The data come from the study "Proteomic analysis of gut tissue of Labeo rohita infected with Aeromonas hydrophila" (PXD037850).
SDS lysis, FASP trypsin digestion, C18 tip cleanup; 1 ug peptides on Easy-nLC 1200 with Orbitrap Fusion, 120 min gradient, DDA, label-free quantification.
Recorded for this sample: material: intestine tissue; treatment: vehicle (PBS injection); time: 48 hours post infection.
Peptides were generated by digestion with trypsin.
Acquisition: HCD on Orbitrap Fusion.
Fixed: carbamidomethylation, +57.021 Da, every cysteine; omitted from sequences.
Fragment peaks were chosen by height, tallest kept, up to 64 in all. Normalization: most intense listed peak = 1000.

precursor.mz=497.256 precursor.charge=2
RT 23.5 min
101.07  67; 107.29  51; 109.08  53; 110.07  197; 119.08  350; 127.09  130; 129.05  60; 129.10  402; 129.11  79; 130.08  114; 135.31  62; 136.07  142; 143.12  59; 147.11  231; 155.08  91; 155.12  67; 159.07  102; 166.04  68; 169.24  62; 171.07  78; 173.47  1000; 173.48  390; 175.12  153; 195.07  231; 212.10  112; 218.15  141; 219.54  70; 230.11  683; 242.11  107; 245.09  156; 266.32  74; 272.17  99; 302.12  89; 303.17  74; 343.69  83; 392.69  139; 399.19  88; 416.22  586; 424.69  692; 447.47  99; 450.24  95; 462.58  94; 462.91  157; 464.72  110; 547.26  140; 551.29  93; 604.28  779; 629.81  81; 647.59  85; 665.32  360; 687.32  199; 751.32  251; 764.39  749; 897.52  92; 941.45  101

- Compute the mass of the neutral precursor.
  992.497 Da, which is the difference m/z − 1.00728 multiplied by 2.

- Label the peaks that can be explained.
  immonium Q 101.07 | y1-H2O+ 129.10 | y1-NH3+ 130.08 | y1+ 147.11 | b2-H2O+ 212.10 | y2+ 218.15 | b2+ 230.11 | y5+ 551.29 | y6+ 665.32 | y7+ 764.39

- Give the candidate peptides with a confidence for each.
  TQVNTTMAK, firm, 99%
Likely co-fragmented peptide: SGPM[Oxidation]GM[Oxidation]PGAR, charge 2, m/z 496.72; its peaks: y1+ 175.12 | b3+ 242.11 | y3+ 303.17 | y5+ 547.26 | y6+ 604.28 | y7+ 751.32